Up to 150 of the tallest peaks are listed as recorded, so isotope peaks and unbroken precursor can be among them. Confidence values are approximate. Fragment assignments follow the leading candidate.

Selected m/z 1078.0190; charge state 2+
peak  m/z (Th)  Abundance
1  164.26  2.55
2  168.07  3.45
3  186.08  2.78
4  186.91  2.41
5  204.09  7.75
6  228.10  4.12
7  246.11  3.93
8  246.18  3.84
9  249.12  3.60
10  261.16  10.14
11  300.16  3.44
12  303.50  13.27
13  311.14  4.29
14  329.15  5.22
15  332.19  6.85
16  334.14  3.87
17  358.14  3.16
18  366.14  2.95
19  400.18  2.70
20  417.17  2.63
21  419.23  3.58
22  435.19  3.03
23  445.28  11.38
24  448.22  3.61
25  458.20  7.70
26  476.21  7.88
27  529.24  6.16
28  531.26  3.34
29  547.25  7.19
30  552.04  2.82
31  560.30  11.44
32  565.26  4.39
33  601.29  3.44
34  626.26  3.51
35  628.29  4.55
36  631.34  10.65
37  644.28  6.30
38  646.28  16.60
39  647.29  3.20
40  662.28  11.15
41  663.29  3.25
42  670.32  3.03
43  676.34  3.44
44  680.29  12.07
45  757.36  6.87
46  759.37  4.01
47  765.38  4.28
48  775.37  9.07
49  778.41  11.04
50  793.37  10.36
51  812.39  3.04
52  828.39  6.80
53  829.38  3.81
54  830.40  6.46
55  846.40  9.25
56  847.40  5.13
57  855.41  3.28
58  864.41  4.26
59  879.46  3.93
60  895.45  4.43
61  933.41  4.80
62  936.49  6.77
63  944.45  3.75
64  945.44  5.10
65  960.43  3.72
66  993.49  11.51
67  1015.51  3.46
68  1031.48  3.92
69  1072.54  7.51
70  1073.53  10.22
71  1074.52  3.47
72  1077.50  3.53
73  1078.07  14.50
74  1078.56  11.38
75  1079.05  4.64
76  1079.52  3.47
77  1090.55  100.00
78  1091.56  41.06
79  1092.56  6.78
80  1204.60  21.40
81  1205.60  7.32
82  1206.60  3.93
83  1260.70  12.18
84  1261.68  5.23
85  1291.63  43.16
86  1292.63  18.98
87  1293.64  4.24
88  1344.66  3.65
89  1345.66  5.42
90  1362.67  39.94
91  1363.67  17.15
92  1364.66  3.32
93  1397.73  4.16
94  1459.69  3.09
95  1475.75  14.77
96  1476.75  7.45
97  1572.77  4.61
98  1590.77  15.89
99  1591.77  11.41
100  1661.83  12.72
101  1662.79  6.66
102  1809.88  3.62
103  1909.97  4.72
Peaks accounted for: 1090.55 [y11] | 1291.63 [y13] | 1091.56 [y11 isotope] | 1362.67 [y14] | 1204.60 [y12] | 1292.63 [y13 isotope] | 1363.67 [y14 isotope] | 1590.77 [y16] | 1475.75 [y15] | 1661.83 [y17] | 680.29 [b7] | 993.49 [y10] | 560.30 [y5] | 1591.77 [y16 isotope] | 445.28 [y4] | 662.28 [b7-H2O] | 778.41 [y7] | 631.34 [y6] | 793.37 [b8] | 1073.53 [y11-NH3] | 261.16 [y2] | 846.40 [b9-H2O] | 775.37 [b8-H2O] | 476.21 [b5-H2O] | 1072.54 [y11-H2O] | 1476.75 [y15 isotope] | 1205.60 [y12 isotope] | 547.25 [b6-H2O] | 332.19 [y3] | 936.49 [y9] | 1345.66 [y14-NH3] | 329.15 [b4-H2O] | 847.40 [b9-H2O isotope] | 1572.77 [y16-H2O] | 565.26 [b6] | 765.38 [a8] | 864.41 [b9] | 1293.64 [y13 2nd isotope] | 228.10 [b3-H2O] | 246.11 [b3] | 879.46 [y8] | 1206.60 [y12 2nd isotope] | 334.14 [internal-FAD] | 1344.66 [y14-H2O] | 249.12 [internal-TF] | 300.16 [internal-ADL] | 531.26 [internal-PGGTFA] | 663.29 [b7-H2O isotope] | 435.19 [internal-TFAD]
Candidate peptides:
1) TGSTFADLASNPGGTFADLANK: confident, 99%
Formula: C93H143N25O34; Calculated monoisotopic mass: 2154.0229 Da; Precursor mass error: +0.2 ppm; Share of listed intensity explained: 68%; Organism: Drosophila melanogaster; Order not fixed by the main ion series: T1-S3, T4-F5, N21-K22

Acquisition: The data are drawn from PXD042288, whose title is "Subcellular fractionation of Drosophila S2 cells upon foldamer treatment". The sample was sourced from Drosophila melanogaster. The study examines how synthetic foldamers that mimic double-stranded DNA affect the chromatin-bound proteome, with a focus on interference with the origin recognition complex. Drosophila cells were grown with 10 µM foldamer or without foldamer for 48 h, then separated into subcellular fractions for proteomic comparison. The peptides result from digestion with trypsin. Mass spectrometer Q Exactive HF, fragmentation HCD.